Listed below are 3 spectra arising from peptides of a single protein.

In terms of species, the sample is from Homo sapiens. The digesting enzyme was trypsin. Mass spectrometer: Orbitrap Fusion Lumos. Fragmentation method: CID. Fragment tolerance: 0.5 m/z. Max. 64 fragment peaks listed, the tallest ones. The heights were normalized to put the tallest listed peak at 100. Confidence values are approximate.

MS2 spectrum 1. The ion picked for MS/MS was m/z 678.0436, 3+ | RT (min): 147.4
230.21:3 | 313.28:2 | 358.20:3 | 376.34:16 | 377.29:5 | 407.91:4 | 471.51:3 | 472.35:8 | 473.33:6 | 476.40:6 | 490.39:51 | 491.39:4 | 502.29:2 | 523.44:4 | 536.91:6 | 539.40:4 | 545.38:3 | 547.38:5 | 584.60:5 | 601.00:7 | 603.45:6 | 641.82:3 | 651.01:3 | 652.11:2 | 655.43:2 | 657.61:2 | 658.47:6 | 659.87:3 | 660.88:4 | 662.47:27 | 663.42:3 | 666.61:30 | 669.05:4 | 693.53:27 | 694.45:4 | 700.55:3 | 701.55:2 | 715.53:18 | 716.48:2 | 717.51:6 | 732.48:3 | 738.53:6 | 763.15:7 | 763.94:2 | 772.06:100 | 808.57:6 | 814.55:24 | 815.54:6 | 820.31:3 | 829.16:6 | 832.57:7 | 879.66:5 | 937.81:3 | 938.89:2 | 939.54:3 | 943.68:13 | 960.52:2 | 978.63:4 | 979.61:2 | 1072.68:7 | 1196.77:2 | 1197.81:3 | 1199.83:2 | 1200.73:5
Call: [+229.1629]-LQLMVEEQDNLNK[+229.1629] (high, 99%)
Ion assignments:
  376.34 y1
  490.39 y2
  603.45 y3
  717.51 y4
  832.57 y5
  960.52 y6
  545.38 y7(2+)
  471.51 b2
  584.60 b3
  715.53 b4
  814.55 b5
  943.68 b6
  1072.68 b7
  1200.73 b8
  658.47 b9(2+)
  772.06 b11(2+)
  377.29 y1 M+1
  491.39 y2 M+1
  716.48 b4 M+1

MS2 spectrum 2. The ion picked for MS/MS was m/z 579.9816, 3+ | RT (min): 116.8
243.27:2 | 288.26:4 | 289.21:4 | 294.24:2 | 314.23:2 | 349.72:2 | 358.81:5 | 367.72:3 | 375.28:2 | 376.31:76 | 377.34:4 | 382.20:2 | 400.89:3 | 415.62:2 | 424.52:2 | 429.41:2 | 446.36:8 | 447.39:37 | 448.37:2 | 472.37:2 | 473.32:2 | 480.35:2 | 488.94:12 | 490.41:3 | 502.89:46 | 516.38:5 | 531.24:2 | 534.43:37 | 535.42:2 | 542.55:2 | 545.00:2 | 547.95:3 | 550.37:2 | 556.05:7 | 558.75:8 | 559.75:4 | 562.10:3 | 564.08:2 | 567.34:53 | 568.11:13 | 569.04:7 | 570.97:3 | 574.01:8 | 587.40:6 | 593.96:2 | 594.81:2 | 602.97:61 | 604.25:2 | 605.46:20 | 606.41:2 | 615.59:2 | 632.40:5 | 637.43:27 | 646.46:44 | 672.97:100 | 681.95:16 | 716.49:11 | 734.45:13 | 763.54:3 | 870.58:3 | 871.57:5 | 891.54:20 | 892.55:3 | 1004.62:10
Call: [+229.1629]-ELMC[+57.0215]QIEASAK[+229.1629] (high, 99%)
Ion assignments:
  376.31 y1
  447.39 y2
  534.43 y3
  605.46 y4
  734.45 y5
  367.72 y5(2+)
  424.52 y6(2+)
  472.37 b2
  763.54 b4
  891.54 b5
  446.36 b5(2+)
  1004.62 b6
  502.89 b6(2+)
  567.34 b7(2+)
  602.97 b8(2+)
  646.46 b9(2+)
  516.38 y3-H2O
  587.40 y4-H2O
  716.49 y5-H2O
  358.81 y5-H2O(2+)
  637.43 b9-H2O(2+)
  672.97 b10-H2O(2+)
  574.01 p-H2O(3+)
  377.34 y1 M+1
  448.37 y2 M+1
  535.42 y3 M+1
  606.41 y4 M+1
  892.55 b5 M+1

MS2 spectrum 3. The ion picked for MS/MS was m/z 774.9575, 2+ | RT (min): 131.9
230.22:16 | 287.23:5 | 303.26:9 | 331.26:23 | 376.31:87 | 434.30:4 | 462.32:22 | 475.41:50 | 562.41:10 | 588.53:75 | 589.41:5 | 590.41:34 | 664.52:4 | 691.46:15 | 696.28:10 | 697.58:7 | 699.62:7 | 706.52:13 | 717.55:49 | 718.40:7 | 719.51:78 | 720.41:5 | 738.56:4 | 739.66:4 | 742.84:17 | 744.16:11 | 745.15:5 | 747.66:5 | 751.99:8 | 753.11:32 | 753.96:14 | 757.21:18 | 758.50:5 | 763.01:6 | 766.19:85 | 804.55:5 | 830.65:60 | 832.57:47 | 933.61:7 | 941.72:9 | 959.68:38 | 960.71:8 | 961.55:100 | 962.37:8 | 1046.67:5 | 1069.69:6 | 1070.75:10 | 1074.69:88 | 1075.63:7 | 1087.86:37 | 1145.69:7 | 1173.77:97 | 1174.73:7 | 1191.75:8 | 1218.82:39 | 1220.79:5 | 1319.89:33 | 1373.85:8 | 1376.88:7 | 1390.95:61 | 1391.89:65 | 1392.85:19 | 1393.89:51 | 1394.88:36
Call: [+229.1629]-TMQELELVK[+229.1629] (high, 99%)
Ion assignments:
  376.31 y1
  475.41 y2
  588.53 y3
  717.55 y4
  830.65 y5
  959.68 y6
  1087.86 y7
  1218.82 y8
  331.26 b1
  462.32 b2
  590.41 b3
  719.51 b4
  832.57 b5
  961.55 b6
  1074.69 b7
  1173.77 b8
  699.62 y4-H2O
  941.72 y6-H2O
  1069.69 y7-H2O
  1070.75 y7-NH3
  303.26 a1
  434.30 a2
  562.41 a3
  691.46 a4
  804.55 a5
  933.61 a6
  1046.67 a7
  1145.69 a8
  766.19 p-H2O(2+)
  589.41 y3 M+1
  718.40 y4 M+1
  720.41 b4 M+1
  960.71 y6 M+1
  962.37 b6 M+1
  1075.63 b7 M+1
  1174.73 b8 M+1

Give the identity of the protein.
GRIP and coiled-coil domain-containing protein 2 (GCC2, Q8IWJ2).